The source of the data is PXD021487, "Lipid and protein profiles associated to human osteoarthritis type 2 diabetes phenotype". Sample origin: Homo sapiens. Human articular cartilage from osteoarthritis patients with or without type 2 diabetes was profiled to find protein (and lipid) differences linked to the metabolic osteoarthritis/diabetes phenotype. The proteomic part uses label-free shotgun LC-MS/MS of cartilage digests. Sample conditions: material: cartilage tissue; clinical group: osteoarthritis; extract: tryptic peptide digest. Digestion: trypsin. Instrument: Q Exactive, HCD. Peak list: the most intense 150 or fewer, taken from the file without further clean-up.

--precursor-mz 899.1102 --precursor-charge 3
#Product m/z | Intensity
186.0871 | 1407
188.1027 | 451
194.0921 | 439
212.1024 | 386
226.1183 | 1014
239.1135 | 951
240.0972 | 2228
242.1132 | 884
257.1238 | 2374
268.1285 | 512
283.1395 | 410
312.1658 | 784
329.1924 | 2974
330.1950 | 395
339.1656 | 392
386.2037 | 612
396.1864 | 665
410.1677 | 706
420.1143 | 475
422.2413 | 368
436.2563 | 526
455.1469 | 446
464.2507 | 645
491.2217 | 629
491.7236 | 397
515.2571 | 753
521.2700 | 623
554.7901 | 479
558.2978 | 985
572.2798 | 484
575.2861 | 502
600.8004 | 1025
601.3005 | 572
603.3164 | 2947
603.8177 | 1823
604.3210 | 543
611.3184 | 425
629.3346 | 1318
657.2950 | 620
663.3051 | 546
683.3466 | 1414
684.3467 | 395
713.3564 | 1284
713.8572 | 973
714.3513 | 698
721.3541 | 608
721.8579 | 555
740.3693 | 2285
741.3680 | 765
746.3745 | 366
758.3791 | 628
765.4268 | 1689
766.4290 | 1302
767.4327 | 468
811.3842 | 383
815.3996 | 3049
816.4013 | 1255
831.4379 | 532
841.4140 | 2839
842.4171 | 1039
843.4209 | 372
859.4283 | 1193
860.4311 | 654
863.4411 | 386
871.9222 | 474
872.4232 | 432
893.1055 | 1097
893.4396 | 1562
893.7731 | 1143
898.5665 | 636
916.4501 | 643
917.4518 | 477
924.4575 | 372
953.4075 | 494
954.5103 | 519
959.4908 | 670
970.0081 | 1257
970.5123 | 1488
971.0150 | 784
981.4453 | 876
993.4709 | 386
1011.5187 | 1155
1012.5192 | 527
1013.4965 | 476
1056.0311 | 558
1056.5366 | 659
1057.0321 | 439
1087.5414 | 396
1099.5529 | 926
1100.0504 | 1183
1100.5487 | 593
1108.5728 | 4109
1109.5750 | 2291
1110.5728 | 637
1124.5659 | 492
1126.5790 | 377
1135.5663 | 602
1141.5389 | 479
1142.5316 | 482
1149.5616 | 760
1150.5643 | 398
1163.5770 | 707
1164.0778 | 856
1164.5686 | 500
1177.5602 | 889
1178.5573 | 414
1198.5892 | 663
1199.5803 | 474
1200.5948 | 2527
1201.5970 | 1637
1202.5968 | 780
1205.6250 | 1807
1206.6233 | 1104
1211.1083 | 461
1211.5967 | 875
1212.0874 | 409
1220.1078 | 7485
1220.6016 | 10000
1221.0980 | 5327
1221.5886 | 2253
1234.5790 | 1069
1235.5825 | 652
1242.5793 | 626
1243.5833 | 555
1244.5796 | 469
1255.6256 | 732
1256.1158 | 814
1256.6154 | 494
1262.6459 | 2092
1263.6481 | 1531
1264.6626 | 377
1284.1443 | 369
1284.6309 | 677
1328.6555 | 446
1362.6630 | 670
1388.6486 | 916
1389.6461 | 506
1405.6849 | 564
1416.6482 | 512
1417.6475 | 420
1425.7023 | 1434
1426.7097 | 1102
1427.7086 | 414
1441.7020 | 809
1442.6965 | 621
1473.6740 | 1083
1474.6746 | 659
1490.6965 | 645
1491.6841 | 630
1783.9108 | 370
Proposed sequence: QGAP[Oxidation]GASGDRGPP[Oxidation]GPVGPPGLTGPAGEPGR (0.70)
Peak identities:
- b2, 186.0871
- int. GPA, 226.1183
- b3-H2O, 239.1135
- b3-NH3, 240.0972
- int. GAP[Oxidation], 242.1132
- b3, 257.1238
- int. GPP[Oxidation], 268.1285
- int. GPAG, 283.1395
- y3-NH3, 312.1658
- y3, 329.1924
- y3 isotope, 330.1950
- b5-NH3, 410.1677
- int. PP[Oxidation]GPV, 464.2507
- y5, 515.2571
- int. PP[Oxidation]GPVG, 521.2700
- y12²⁺, 554.7901
- y13²⁺, 603.3164
- y13²⁺ isotope, 603.8177
- y13²⁺ 2nd isotope, 604.3210
- y7, 683.3466
- y7 isotope, 684.3467
- y8, 740.3693
- y8 isotope, 741.3680
- y9, 841.4140
- y9 isotope, 842.4171
- y9 2nd isotope, 843.4209
- y19²⁺, 863.4411
- prec-H2O³⁺, 893.1055
- prec-H2O³⁺ isotope, 893.4396
- prec-H2O³⁺ 2nd isotope, 893.7731
- b11-NH3, 953.4075
- y21²⁺, 970.0081
- y21²⁺ isotope, 970.5123
- y21²⁺ 2nd isotope, 971.0150
- y11, 1011.5187
- y11 isotope, 1012.5192
- y23²⁺, 1056.0311
- y23²⁺ isotope, 1056.5366
- y23²⁺ 2nd isotope, 1057.0321
- y24²⁺, 1099.5529
- y24²⁺ isotope, 1100.0504
- y24²⁺ 2nd isotope, 1100.5487
- y12, 1108.5728
- y12 isotope, 1109.5750
- y12 2nd isotope, 1110.5728
- y26²⁺, 1163.5770
- y26²⁺ isotope, 1164.0778
- y13, 1205.6250
- y13 isotope, 1206.6233
- y27-H2O²⁺, 1211.1083
- y27-NH3²⁺, 1211.5967
- y27²⁺, 1220.1078
- y27²⁺ isotope, 1220.6016
- y27²⁺ 2nd isotope, 1221.0980
- y28²⁺, 1255.6256
- y14, 1262.6459
- y14 isotope, 1263.6481
- b16-NH3, 1416.6482
- b16-NH3 isotope, 1417.6475
- b17-NH3, 1473.6740
- b17-NH3 isotope, 1474.6746
- b17, 1490.6965